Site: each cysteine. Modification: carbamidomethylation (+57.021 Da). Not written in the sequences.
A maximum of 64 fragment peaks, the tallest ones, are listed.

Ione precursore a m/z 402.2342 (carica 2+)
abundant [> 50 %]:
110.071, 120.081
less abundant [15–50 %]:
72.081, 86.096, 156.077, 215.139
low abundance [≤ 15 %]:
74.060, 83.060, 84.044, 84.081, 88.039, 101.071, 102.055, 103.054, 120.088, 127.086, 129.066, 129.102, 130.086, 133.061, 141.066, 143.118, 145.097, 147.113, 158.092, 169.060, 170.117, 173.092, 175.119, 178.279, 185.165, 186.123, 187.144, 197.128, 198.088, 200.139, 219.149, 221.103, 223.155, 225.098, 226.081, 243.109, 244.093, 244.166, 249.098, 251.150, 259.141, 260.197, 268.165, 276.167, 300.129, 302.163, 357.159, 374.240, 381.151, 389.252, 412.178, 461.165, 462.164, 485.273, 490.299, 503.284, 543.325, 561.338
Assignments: 175.119 -> y1, 276.167 -> y2, 389.252 -> y3, 490.299 -> y4, 561.338 -> y5, 158.092 -> y1-NH3, 259.141 -> y2-NH3, 543.325 -> y5-H2O, 102.055 -> a1, 215.139 -> a2, 74.060 -> T immonium, 84.044 -> E-H2O immonium, 86.096 -> L/I immonium
What it could be:
  EIATLTR [85%]
Formula: C34H62N10O12
Theoretical neutral mass: 802.4549 Da
Error: -1.3 ppm
Intensity explained: 26%
Bond coverage: 5 of 6
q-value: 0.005
From protein: Proteasome subunit alpha type-4 (PSMA4, P25789)
Protein positions: 212-218
Species: Homo sapiens
Precursor neutral mass: 802.454 Da
Specificity: one end was not made by the enzyme

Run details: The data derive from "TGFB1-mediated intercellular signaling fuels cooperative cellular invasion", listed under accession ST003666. Species: Homo sapiens. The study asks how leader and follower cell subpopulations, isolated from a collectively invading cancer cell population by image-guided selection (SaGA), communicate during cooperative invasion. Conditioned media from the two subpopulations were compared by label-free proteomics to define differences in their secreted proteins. enzyme=trypsin. Spectra were acquired by HCD fragmentation; the instrument was Thermo Orbitrap Fusion Lumos Tribrid.